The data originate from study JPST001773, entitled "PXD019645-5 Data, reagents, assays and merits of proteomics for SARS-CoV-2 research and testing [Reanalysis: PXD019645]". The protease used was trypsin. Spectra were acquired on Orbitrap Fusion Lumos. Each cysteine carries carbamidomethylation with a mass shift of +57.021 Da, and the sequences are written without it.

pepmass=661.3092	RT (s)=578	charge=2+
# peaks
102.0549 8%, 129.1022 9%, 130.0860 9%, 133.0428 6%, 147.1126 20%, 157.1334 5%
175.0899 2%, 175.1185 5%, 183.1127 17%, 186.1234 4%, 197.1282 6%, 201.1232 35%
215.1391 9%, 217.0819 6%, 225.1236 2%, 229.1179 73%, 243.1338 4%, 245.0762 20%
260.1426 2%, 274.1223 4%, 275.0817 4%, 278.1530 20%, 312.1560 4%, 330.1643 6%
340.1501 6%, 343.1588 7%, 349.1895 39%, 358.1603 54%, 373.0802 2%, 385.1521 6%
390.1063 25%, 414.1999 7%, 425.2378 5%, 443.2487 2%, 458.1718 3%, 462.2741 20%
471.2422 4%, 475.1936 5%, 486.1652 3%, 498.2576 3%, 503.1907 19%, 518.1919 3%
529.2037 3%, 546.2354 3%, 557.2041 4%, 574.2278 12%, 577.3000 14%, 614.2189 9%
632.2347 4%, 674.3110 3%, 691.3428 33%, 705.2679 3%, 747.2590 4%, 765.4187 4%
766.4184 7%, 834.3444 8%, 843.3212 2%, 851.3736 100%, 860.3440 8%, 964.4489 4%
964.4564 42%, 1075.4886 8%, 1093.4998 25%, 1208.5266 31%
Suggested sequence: LDELCNDIAMK
Est. probability: 99%
Mods: only the fixed ones | Calculated mass: 1320.6054 Da | Error: -1.2 ppm | Matched intensity: 85% | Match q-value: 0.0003 | Measured neutral mass: 1320.604 Da
Identified fragments: 102.0549 Imm-E | 129.1022 y1-H2O | 130.0860 y1-NH3 | 133.0428 Imm-C(cam) | 147.1126 y1 | 201.1232 a2 | 215.1391 internal EL-CO | 217.0819 internal DE-CO | 225.1236 internal EL-H2O | 229.1179 b2 | 243.1338 internal EL | 245.0762 internal DE | 260.1426 y2-H2O | 274.1223 internal LC | 275.0817 internal CN | 278.1530 y2 | 330.1643 a3 | 340.1501 b3-H2O | 343.1588 internal NDI | 349.1895 y3 | 358.1603 b3 | 390.1063 internal CND | 414.1999 internal NDIA | 443.2487 a4 | 462.2741 y4 | 471.2422 b4 | 503.1907 internal LCND | 518.1919 internal DELC | 577.3000 y5 | 674.3110 y6-NH3 | 691.3428 y6 | 834.3444 y7-NH3 | 843.3212 b7-NH3 | 851.3736 y7 | 860.3440 b7 | 964.4564 y8 | 1075.4886 y9-H2O | 1093.4998 y9 | 1208.5266 y10